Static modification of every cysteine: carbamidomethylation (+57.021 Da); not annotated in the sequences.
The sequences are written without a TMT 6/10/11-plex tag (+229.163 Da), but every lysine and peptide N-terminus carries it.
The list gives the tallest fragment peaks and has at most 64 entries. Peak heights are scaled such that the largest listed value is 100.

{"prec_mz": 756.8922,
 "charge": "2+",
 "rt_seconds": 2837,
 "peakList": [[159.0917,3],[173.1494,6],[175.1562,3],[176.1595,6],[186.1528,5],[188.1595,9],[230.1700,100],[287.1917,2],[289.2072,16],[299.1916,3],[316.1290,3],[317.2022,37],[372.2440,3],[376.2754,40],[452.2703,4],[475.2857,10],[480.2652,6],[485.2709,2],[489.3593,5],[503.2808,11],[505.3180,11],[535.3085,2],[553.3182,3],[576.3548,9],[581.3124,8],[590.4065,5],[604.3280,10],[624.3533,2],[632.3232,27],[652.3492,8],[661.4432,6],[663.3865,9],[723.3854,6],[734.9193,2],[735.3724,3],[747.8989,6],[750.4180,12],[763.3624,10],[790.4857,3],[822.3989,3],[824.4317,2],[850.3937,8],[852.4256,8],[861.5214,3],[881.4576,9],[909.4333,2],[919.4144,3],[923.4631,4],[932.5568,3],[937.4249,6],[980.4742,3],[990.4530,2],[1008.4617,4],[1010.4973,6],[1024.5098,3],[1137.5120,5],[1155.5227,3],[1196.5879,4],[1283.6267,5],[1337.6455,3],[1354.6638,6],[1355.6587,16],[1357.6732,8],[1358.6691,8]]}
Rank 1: SWEMSSAEK (99%)
Mods: only the fixed ones
Calculated mass: 1511.7696 Da
Precursor error: +0.2 ppm
Matched intensity: 68%
Cleavages seen: 8 of 8
Neutral mass: 1511.770 Da
Order not fixed by the main ion series: none
What each peak is:
230.1700  tag ion
376.2754  y1
317.2022  b1
632.3232  b3
289.2072  a1
750.4180  y5
503.2808  b2
505.3180  y2
763.3624  b4
475.2857  a2
604.3280  a3
881.4576  y6
663.3865  y4
576.3548  y3
850.3937  b5
937.4249  b6
1010.4973  y7
1137.5120  b8
1196.5879  y8
1008.4617  b7
735.3724  a4
980.4742  a7
919.4144  b6-H2O
159.0917  imm W
822.3989  a5
316.1290  int WE
909.4333  a6
485.2709  b2-H2O
990.4530  b7-H2O

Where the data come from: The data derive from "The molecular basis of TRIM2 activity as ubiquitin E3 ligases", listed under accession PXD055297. The study covers Homo sapiens and Mus musculus. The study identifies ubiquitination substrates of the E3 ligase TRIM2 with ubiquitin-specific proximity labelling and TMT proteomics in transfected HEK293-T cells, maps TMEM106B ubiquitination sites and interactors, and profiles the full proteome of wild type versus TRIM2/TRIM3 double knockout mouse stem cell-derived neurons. Sample details: method: TMT isobaric labelling, high pH reversed-phase fractionation, nanoLC-MS/MS DDA; fraction: fraction 11. Proteins were subjected to digestion with trypsin. Fragmented by HCD.